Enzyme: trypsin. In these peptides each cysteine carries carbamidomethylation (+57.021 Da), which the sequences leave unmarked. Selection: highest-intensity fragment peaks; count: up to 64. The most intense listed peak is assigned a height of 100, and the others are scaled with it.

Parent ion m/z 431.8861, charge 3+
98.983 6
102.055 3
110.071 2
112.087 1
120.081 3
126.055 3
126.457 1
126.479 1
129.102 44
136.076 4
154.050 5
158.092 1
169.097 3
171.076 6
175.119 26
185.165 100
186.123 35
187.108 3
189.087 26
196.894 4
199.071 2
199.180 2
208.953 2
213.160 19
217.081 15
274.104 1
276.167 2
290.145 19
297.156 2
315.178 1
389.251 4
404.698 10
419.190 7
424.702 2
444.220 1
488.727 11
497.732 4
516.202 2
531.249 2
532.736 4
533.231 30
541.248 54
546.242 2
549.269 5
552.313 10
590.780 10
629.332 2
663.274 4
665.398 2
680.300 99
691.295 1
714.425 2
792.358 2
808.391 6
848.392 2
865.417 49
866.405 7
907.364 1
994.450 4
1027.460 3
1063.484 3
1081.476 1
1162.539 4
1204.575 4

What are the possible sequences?
1. LVSEGKFNEDR (confidence 0.99)

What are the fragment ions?
immonium E at 102.06, immonium R-NH3 at 112.09, immonium F at 120.08, y1-NH3 at 158.09, internal VS-H2O at 169.10, y1 at 175.12, a2 at 185.17, internal GK at 186.12, internal VS at 187.11, internal SE-CO at 189.09, internal SE-H2O at 199.07, b2 at 213.16, internal SE at 217.08, internal SEG at 274.10, y2 at 290.15, y6++ at 404.70, y3 at 419.19, y7-NH3++ at 424.70, y8-H2O++ at 488.73, y8++ at 497.73, y4-NH3 at 516.20, y9-NH3++ at 532.74, y4 at 533.23, y9++ at 541.25, y10++ at 590.78, y5-NH3 at 663.27, y5 at 680.30, y6 at 808.39, y7-NH3 at 848.39, y7 at 865.42, y8 at 994.45, y9-H2O at 1063.48, y9 at 1081.48, y10-H2O at 1162.54
Likely co-fragmented peptide: KRDGTALYLTR, 3+, precursor 431.91. Ions: y2 at 276.17, y3 at 389.25, y4 at 552.31, b6 at 629.33, y5 at 665.40